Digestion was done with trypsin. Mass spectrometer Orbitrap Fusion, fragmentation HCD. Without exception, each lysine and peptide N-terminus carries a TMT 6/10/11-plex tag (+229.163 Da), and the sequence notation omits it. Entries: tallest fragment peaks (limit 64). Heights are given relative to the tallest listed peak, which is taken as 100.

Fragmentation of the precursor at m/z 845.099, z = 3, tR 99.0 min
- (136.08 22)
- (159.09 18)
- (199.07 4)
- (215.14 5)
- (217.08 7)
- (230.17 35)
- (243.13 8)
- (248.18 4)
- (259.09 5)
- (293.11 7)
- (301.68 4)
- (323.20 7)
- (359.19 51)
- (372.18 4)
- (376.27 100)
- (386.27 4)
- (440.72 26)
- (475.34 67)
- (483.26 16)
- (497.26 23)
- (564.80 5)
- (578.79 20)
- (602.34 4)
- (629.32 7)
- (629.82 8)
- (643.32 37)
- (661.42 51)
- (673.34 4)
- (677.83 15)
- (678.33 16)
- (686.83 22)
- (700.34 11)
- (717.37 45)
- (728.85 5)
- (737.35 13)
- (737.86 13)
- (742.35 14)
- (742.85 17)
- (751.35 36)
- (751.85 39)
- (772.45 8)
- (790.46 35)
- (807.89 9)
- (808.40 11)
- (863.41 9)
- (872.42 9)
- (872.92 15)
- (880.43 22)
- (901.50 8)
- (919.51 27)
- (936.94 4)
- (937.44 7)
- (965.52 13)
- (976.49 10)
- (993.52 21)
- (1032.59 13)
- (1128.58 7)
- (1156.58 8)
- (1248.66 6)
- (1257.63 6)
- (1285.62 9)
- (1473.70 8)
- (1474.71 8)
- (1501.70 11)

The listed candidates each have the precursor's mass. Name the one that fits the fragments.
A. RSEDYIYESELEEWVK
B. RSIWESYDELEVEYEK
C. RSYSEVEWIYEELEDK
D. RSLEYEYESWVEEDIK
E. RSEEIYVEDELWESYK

It's A: RSEDYIYESELEEWVK. Looking at matched b and y ions, we get 26 for A, 4 for B, 2 for C, 2 for D and 4 for E.

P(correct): 99%
Peak identities: 376.27: y1, 475.34: y2, 661.42: y3, 790.46: y4, 919.51: y5, 1032.59: y6, 1248.66: y8, 386.27: b1, 602.34: b3, 301.68: b3^2, 717.37: b4, 359.19: b4^2, 880.43: b5, 440.72: b5^2, 993.52: b6, 497.26: b6^2, 1156.58: b7, 578.79: b7^2, 1285.62: b8, 643.32: b8^2, 686.83: b9^2, 1501.70: b10, 751.35: b10^2, 807.89: b11^2, 872.42: b12^2, 936.94: b13^2, 772.45: y4-18, 901.50: y5-18, 700.34: b4-17, 863.41: b5-17, 976.49: b6-17, 677.83: b9-18^2, 742.35: b10-18^2, 965.52: a6, 1128.58: a7, 1257.63: a8, 1473.70: a10, 199.07: int(SE-18), 215.14: int(EL-28), 217.08: int(SE), 243.13: int(EL), 259.09: int(EE), 293.11: int(YE), 372.18: int(ELE), 136.08: immonium Y, 159.09: immonium W, 230.17: tag ion, 678.33: b9-18^2 isotope, 742.85: b10-18^2 isotope, 751.85: b10^2 isotope, 808.40: b11^2 isotope, 872.92: b12^2 isotope, 937.44: b13^2 isotope, 1474.71: a10 isotope